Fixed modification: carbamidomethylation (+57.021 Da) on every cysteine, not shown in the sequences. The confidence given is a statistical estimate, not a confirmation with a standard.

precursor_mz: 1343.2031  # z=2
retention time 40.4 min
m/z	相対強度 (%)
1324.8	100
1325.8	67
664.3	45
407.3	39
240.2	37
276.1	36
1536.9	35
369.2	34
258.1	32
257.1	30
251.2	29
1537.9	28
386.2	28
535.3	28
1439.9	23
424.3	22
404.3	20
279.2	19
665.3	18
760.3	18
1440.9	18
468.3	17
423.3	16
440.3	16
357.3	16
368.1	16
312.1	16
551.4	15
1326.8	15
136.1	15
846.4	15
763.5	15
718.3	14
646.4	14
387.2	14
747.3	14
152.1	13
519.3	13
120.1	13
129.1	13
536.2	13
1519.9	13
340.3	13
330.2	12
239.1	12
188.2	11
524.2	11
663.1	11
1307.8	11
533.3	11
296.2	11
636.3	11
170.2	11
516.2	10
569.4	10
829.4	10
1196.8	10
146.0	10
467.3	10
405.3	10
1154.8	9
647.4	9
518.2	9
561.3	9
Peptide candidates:
1. MFQQEVTITAPN[Deamidated]GLHTRPAAQFVK [uncertain, 40%]
Matched peaks:
1154.8	y10
1324.8	y12
663.1	y12^2
1439.9	y13
1536.9	y14
279.2	b2
407.3	b3
535.3	b4
664.3	b5
763.5	b6
129.1	y1-H2O
1307.8	y12-NH3
518.2	b4-NH3
846.4	b7-H2O
251.2	a2
636.3	a5
646.4	b5-H2O or y6-NH3
120.1	immonium F
536.2	b4 isotope
665.3	b5 isotope
1325.8	y12 isotope
1440.9	y13 isotope
1537.9	y14 isotope

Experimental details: Source species: Escherichia coli. Recorded for this sample: material: cell pellet; medium: Mueller-Hinton II broth; time: overnight culture. Protease for the digest: trypsin. Acquired on Orbitrap Fusion Lumos with HCD. Fragment masses are of low resolution, good to about 0.5 m/z.